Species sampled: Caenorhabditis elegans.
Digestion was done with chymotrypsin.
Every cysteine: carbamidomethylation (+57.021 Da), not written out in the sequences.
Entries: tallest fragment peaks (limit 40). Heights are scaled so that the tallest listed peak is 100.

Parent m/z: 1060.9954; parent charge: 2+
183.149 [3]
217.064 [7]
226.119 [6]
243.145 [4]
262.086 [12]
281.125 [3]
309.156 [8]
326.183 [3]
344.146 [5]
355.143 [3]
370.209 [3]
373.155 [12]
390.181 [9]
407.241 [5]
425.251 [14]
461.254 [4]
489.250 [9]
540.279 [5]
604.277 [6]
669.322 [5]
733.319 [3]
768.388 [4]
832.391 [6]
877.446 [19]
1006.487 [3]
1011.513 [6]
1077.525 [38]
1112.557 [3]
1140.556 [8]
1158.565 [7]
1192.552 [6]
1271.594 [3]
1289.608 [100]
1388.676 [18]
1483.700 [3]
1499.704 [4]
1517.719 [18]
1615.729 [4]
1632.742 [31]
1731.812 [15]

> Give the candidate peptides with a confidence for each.
1. M[+15.9949]NKVDEVPDAETRELVEM - 0.99

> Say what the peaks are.
ion	m/z
internal NK	243.145
b(2)	262.086
b(3)-CH4SO	326.183
internal VDE	344.146
b(3)-NH3	373.155
b(3)	390.181
b(4)-CH4SO	425.251
a(4)	461.254
b(4)	489.250
b(5)-CH4SO	540.279
b(5)	604.277
b(6)-CH4SO	669.322
b(6)	733.319
b(7)-CH4SO	768.388
b(7)	832.391
y(7)	877.446
y(8)	1006.487
y(9)	1077.525
y(10)	1192.552
y(11)-H2O	1271.594
y(11)	1289.608
y(12)	1388.676
b(13)-H2O	1483.700
y(13)-H2O	1499.704
y(13)	1517.719
y(14)-NH3	1615.729
y(14)	1632.742
y(15)	1731.812

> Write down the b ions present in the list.
b2, b3, b4, b5, b6 and b7.

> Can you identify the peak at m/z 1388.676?
The peak at m/z 1388.676 is assigned to y(12), which represents the last 12 residues (VPDAETRELVEM), charge 1+.